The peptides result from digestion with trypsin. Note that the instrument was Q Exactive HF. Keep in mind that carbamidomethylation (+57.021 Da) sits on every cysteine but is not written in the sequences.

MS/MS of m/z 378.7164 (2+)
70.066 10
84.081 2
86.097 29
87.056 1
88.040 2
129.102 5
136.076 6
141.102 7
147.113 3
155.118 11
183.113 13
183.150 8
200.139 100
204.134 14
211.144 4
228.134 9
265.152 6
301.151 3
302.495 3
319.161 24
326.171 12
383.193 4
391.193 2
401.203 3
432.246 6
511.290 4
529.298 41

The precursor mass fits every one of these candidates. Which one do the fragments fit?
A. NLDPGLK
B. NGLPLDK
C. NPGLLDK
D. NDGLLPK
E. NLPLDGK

Candidate E: NLPLDGK. Matched b and y ions stand at 4 for A, 1 for B, 1 for C, 1 for D and 7 for E.

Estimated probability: 99%
Annotation: a2 200.139; y5 529.298; imm(L/I) 86.097; y3 319.161; y2 204.134; internal-PLD 326.171; imm(P) 70.066; b2 228.134; internal-LP-CO 183.150; y5++ 265.152; y4 432.246; y1-H2O 129.102; internal-LP 211.144; internal-PLDG 383.193; y5-H2O 511.290; y1 147.113; y3-H2O 301.151; imm(K-NH3) 84.081; imm(D) 88.040; a1 87.056